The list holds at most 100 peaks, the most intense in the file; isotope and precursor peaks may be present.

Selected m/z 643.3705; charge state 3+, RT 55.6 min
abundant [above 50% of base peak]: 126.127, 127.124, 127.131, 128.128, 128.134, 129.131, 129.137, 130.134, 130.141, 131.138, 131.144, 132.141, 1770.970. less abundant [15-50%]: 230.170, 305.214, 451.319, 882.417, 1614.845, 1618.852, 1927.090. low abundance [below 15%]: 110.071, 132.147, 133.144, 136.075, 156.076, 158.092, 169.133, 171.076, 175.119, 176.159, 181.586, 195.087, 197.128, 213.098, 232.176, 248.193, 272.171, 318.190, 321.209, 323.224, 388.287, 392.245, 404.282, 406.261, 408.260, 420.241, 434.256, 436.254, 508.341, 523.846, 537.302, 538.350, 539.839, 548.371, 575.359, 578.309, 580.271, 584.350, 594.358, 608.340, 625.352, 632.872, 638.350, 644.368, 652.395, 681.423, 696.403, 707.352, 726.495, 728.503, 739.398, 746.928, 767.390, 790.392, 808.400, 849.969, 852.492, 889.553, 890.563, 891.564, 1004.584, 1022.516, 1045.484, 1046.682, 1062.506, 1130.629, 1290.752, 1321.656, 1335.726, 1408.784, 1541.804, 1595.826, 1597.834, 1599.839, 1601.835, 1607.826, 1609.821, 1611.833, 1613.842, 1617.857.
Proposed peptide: (tmtpro)-MTTEDYK(tmtpro)K(tmtpro) [very high, 99%]
Modified residues: a TMTpro tag on the N-terminus, a TMTpro tag on K7 and a TMTpro tag on K8
Calculated monoisotopic mass: 1927.0906 Da
Error: -0.5 ppm
Order taken from the database: none
Annotated peaks: 451.319 y1, 1046.682 y3, 523.846 y3++, 1290.752 y5, 696.403 y6++, 746.928 y7++, 436.254 b1, 537.302 b2, 638.350 b3, 767.390 b4, 882.417 b5, 1045.484 b6, 739.398 b7++, 408.260 a1, 136.075 imm. Y, 305.214 whole tag, 126.127 tag reporter, 127.124 tag reporter, 127.131 tag reporter, 128.128 tag reporter, 128.134 tag reporter, 129.131 tag reporter, 129.137 tag reporter, 130.134 tag reporter, 130.141 tag reporter, 131.138 tag reporter, 131.144 tag reporter, 132.141 tag reporter, 132.147 tag reporter, 133.144 tag reporter

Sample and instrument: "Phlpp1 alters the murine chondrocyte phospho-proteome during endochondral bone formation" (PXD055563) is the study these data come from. Sampled organism(s): Mus musculus. Conditions of this sample: material: chondrocytes; extract: total protein (unenriched); fraction: 09. Digestion: trypsin. The measurements were made on Orbitrap Fusion Lumos.